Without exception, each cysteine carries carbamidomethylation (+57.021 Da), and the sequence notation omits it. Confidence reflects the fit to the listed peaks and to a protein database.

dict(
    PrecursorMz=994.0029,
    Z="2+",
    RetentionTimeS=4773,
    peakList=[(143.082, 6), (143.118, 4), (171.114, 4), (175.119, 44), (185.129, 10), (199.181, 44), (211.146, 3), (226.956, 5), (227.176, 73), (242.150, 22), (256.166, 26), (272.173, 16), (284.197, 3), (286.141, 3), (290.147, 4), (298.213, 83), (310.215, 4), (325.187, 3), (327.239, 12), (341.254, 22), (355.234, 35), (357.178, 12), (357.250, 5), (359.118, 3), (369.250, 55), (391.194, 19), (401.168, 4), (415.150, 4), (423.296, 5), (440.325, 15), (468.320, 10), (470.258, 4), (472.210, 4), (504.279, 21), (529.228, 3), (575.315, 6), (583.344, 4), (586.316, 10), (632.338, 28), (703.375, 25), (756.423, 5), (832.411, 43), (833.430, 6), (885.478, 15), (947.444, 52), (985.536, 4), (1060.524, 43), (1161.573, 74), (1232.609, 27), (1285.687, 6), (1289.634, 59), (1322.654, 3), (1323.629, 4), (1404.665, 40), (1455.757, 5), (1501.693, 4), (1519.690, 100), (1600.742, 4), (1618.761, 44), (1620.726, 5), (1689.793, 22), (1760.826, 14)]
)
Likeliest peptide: LLAAVDDGATLDEAGALTDR
Confidence: 99%
Close rivals: none
Mass error: +0.3 ppm | Share of listed intensity explained: 89% | Backbone bonds with an ion: 18 of 19 | Species: Paracoccus denitrificans
Ions assigned:
ion	m/z
y15	1519.690
b3	298.213
y11	1161.573
b2	227.176
y13	1289.634
b4	369.250
y9	947.444
a2	199.181
y1	175.119
y16	1618.761
y10	1060.524
y8	832.411
y14	1404.665
internal-LAAV	355.234
y6	632.338
y12	1232.609
internal-LAA	256.166
y7	703.375
y17	1689.793
a4	341.254
internal-AAV	242.150
y4	504.279
y3	391.194
a5	440.325
y18	1760.826
internal-AAVD	357.178
b5	468.320
internal-LA	185.129
internal-AA	143.082
y5	575.315
internal-AVDD	401.168
internal-AV	171.114
y16-H2O	1600.742
internal-AV-CO	143.118
y2	290.147
b6	583.344
internal-DDGA	359.118
internal-AVD	286.141

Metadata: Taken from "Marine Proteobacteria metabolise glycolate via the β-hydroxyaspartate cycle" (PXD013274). The sample material stems from Paracoccus denitrificans PD1222. Experimental condition: strain: PD1222; material: cells; time: mid-exponential phase; extract: SDS lysate, tryptic peptides (SP3). The digestion used trypsin. MS/MS acquired on Q Exactive.